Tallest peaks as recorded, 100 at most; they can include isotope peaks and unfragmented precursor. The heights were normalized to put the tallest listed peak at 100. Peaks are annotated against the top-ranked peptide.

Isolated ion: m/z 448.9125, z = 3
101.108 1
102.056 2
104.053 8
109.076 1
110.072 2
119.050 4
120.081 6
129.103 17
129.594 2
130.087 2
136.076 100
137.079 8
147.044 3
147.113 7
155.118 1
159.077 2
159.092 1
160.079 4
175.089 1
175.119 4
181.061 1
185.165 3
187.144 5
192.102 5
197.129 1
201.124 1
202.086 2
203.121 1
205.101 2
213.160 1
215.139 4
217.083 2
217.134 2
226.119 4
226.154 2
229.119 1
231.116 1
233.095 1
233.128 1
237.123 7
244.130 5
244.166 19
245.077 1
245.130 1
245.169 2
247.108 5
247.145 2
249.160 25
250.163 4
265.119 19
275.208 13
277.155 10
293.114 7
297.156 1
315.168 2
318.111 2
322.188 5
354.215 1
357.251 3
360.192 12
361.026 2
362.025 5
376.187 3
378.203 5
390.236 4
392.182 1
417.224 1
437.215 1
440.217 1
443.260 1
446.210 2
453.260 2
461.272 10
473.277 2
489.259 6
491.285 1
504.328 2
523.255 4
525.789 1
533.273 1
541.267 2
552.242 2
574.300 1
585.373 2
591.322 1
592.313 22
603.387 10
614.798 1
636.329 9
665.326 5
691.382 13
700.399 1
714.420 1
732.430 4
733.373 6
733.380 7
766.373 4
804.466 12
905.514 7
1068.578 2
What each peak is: 101.108 [immonium K], 104.053 [immonium M], 129.103 [y1-H2O], 129.594 [y2-NH3(2+)], 130.087 [y1-NH3], 136.076 [immonium Y], 137.079 [immonium Y 13C], 147.113 [y1], 185.165 [internal-LV-CO], 187.144 [internal-TL-CO], 197.129 [internal-TL-H2O], 203.121 [internal-VM-CO], 213.160 [internal-LV], 215.139 [internal-TL], 231.116 [internal-VM], 237.123 [internal-YT-CO], 244.130 [internal-DK], 245.130 [internal-DK 13C], 247.108 [internal-YT-H2O], 249.160 [a2], 250.163 [a2 13C], 265.119 [internal-YT], 275.208 [y2], 277.155 [b2], 315.168 [internal-ADK], 318.111 [internal-MAD], 360.192 [internal-LYT-H2O], 378.203 [internal-LYT], 390.236 [y3], 440.217 [b3], 443.260 [y4-H2O], 446.210 [internal-MADK], 453.260 [y8(2+)], 461.272 [y4], 491.285 [internal-LYTL], 523.255 [b4-H2O], 525.789 [y9-H2O(2+)], 541.267 [b4], 574.300 [y5-H2O], 592.313 [y5], 691.382 [y6], 804.466 [y7], 905.514 [y8], 1068.578 [y9]
Candidate sequences: {"YLYTLVMADKK": "99%"}
Elemental formula: C63H101N13O17S; Calculated mass: 1343.7159 Da; Mass error: -0.2 ppm; Matched intensity: 67%; From protein: Large ribosomal subunit protein eL38 (Tb10.70.4155, Q38BR9); Residues: 41-51; Organism: Trypanosoma brucei

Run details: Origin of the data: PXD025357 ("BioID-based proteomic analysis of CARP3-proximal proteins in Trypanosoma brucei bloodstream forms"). Sample organism: Trypanosoma brucei. Conditions of this sample: material: cells; time: bloodstream form. The proteins underwent trypsin digestion. Instrument: Q Exactive. Charge deconvolution was applied to those fragments whose charge was readable.